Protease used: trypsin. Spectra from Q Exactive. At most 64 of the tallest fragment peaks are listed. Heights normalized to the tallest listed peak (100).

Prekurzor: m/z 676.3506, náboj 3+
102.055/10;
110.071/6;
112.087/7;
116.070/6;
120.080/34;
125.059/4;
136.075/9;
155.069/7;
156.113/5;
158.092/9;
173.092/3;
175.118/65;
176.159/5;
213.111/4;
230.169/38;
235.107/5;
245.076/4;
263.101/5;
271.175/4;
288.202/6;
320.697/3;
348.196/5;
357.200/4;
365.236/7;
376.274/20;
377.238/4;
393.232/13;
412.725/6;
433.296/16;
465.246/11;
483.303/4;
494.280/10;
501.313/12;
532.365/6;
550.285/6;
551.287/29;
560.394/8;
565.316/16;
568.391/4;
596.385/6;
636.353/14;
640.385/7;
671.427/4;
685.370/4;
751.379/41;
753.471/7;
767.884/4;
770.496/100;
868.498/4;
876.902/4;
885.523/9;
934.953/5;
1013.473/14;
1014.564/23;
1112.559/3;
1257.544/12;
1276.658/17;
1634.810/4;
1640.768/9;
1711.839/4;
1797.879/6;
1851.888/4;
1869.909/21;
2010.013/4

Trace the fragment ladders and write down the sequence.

The precursor at m/z 676.3506, charge 3+, has a neutral mass of 2026.030 Da.

y ladder as read from the C-terminus, with water plus a proton (19.018) as the base:
y1 175.118: +156.100 = R
y2 288.202: +113.084 = L/I
y4 501.313: +213.111 = perhaps G + R, or N + V (order unknown)
y6 770.496: +269.183 = perhaps L/I + R (order unknown)
y7 885.523: +115.027 = D
y8 1014.564: +129.041 = E
y10 1276.658: +262.094 = perhaps D + F, or M + M (order unknown)
y? 1634.810: +358.152 = a stretch that the mass alone does not identify
What remains between the final y ion and the whole peptide (MH+)? 392.23 = Y with the terminal +229.16

b series, reading in from the N-terminus, initial value a proton (1.007):
b1 393.232: +392.225 = Y with the terminal +229.16
b2 494.280: +101.048 = T
b3 565.316: +71.036 = A
b4 636.353: +71.037 = A
b5 751.379: +115.026 = D
b7 1013.473: +262.094 = perhaps D + F, or M + M (order unknown)
b9 1257.544: +244.071 = perhaps D + E, or M(+15.99) + P (order unknown)
b? 1640.768: +383.224 = a stretch that the mass alone does not identify
Between the last b ion and the whole peptide (MH+ - H2O): 368.26 = a stretch that the mass alone does not identify

Between the cleavages of b 1640.768 and y 501.313, by the precursor mass: 114.04 = N
Between the cleavages of b 1640.768 and y 288.202, by the precursor mass: 99.07 = V

From these steps alone: (tmt)-YTAAD<gap 262.094>ED<gap 269.183>NVLR. Each L may be isoleucine.

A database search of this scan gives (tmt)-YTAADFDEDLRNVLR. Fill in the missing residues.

262.094 Da is FD, whose residues add up to 262.095.
269.183 Da is LR, whose residues add up to 269.185.
Its calculated mass is 2026.032 Da, and the precursor gives 2026.030.

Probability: 99%
Peak assignments: 770.496 -> y6 | 175.118 -> y1 | 751.379 -> b5 | 230.169 -> intact tag | 120.080 -> imm F | 1014.564 -> y8 | 1276.658 -> y10 | 565.316 -> b3 | 636.353 -> b4 | 1013.473 -> b7 | 393.232 -> b1 | 1257.544 -> b9 | 501.313 -> y4 | 102.055 -> imm E | 494.280 -> b2 | 885.523 -> y7 | 158.092 -> y1-NH3 | 1640.768 -> b12 | 136.075 -> imm Y | 112.087 -> imm R-NH3 | 365.236 -> a1 | 753.471 -> y6-NH3 | 640.385 -> y5-NH3 | 288.202 -> y2 | 235.107 -> internal-DF-CO | 263.101 -> internal-DF | 1634.810 -> y14 | 377.238 -> y6-NH3(2+) | 271.175 -> y2-NH3 | 483.303 -> y4-H2O | 868.498 -> y7-NH3 | 245.076 -> internal-DE | 1112.559 -> y9-NH3 | 173.092 -> internal-TA | 320.697 -> y5-NH3(2+)